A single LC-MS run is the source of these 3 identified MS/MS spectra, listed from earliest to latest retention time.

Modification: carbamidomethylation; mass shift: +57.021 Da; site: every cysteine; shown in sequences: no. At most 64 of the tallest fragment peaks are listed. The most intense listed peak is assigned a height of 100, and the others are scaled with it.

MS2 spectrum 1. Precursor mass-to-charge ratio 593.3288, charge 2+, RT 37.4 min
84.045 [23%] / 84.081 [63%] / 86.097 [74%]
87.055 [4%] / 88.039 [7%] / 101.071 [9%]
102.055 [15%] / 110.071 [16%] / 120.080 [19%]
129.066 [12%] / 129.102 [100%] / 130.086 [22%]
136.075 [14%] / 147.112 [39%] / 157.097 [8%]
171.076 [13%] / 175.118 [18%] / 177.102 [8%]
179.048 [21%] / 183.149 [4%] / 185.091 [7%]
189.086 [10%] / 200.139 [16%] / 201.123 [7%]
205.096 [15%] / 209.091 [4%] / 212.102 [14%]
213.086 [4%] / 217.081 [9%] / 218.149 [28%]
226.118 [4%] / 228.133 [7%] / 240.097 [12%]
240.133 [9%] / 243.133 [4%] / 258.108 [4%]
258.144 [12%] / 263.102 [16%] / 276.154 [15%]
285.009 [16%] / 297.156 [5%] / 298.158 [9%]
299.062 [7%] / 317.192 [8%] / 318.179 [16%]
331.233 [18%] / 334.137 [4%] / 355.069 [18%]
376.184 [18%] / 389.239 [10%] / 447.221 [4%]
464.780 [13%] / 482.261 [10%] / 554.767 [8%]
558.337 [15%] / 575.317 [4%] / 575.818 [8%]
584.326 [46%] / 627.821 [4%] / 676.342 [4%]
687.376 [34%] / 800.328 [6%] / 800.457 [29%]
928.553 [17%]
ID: QEKLEQLAAR
How sure: 90%
PTMs: none; Chemical formula: C50H88N16O17; Calculated mass: 1184.6513 Da; Source protein: Spectrin beta chain (MEDL_33066, A0A8S3SNE2)
Labelled peaks: 84.05: imm(E-H2O), 84.08: imm(K-NH3), 86.10: imm(L/I), 101.07: a1, 102.06: imm(E), 175.12: y1, 240.10: b2-H2O, 258.11: b2, 317.19: y3, 464.78: y8^2, 482.26: b4-NH3, 558.34: y5, 584.33: precursor-H2O^2, 687.38: y6, 800.46: y7, 928.55: y8

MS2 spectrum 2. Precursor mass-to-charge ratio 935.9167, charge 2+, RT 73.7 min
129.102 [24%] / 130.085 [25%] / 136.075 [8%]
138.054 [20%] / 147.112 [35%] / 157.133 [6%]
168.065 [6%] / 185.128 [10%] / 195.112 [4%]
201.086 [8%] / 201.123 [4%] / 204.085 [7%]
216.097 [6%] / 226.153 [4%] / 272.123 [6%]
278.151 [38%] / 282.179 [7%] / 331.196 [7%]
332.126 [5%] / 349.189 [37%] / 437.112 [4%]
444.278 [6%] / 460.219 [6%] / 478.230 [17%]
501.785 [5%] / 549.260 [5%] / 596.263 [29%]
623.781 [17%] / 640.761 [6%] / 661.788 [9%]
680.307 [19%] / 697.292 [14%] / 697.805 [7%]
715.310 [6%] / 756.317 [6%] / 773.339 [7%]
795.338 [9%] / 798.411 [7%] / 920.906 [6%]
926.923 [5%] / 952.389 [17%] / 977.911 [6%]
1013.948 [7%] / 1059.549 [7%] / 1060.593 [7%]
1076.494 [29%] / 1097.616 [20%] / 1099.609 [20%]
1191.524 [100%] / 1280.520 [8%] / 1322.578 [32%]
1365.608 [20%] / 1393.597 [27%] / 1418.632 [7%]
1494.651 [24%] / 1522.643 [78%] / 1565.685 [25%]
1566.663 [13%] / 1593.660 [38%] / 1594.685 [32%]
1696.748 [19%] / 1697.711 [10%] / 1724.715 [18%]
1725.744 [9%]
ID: LAEQAERYDDMAEAMK
How sure: 99%
PTMs: none; Chemical formula: C77H123N21O29S2; Calculated mass: 1869.8237 Da; Source protein: YWHAB_Q_Z (MEDL_691, A0A8S3PR18)
Labelled peaks: 129.10: y1-H2O, 130.09: y1-NH3, 136.08: imm(Y), 147.11: y1, 157.13: a2, 185.13: b2, 201.09: internal AE, 272.12: internal AEA, 278.15: y2, 332.13: internal MAE, 349.19: y3, 460.22: y4-H2O, 478.23: y4, 549.26: y5, 596.26: b10^2, 661.79: b11^2, 680.31: y6, 697.29: b12^2, 715.31: y12^2, 795.34: y7, 798.41: b7, 926.92: precursor-H2O^2, 1076.49: b9, 1191.52: b10, 1322.58: b11, 1365.61: a12, 1393.60: b12, 1494.65: a13, 1522.64: b13, 1565.69: a14, 1593.66: b14, 1724.72: b15

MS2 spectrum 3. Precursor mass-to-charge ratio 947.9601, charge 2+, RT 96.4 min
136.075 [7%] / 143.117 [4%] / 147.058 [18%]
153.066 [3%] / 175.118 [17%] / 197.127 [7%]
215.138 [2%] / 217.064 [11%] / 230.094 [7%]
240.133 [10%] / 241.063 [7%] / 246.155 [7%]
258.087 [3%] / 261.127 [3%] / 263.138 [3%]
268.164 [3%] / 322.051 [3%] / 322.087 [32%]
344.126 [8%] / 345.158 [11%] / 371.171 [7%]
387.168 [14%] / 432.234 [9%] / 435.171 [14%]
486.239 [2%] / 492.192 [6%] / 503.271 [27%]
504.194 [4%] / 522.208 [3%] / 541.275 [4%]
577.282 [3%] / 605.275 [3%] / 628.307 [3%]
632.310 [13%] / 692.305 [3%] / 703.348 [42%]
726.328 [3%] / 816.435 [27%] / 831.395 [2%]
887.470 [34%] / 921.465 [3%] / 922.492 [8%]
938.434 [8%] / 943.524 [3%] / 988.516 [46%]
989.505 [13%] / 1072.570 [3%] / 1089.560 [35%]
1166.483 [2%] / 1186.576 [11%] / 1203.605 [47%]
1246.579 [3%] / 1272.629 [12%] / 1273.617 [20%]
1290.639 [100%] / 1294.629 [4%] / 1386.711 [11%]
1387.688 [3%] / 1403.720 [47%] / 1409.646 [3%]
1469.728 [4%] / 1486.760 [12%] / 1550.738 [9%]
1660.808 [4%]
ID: ALCM(ox)LSNTTAIAEAWAR
How sure: 99%
PTMs: oxidation on M4; Chemical formula: C80H131N23O26S2; Calculated mass: 1893.9077 Da
Labelled peaks: 175.12: y1, 246.16: y2, 261.13: internal M(ox)L, 345.16: b3, 387.17: internal EAW, 432.23: y3, 486.24: y4-NH3, 492.19: b4, 503.27: y4, 541.28: b5-CH4SO, 577.28: a5, 605.28: b5, 628.31: b6-CH4SO, 632.31: y5, 692.31: b6, 703.35: y6, 816.44: y7, 887.47: y8, 988.52: y9, 1089.56: y10, 1186.58: y11-NH3, 1203.61: y11, 1246.58: b12-NH3, 1272.63: y12-H2O, 1273.62: y12-NH3, 1290.64: y12, 1403.72: y13, 1486.76: y14-CH4SO

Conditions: Sampled organism(s): Mytilus edulis. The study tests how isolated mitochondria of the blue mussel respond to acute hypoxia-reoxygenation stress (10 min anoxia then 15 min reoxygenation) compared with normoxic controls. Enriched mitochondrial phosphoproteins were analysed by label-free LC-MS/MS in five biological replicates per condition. The digesting enzyme was trypsin. Instrument of acquisition: Q Exactive.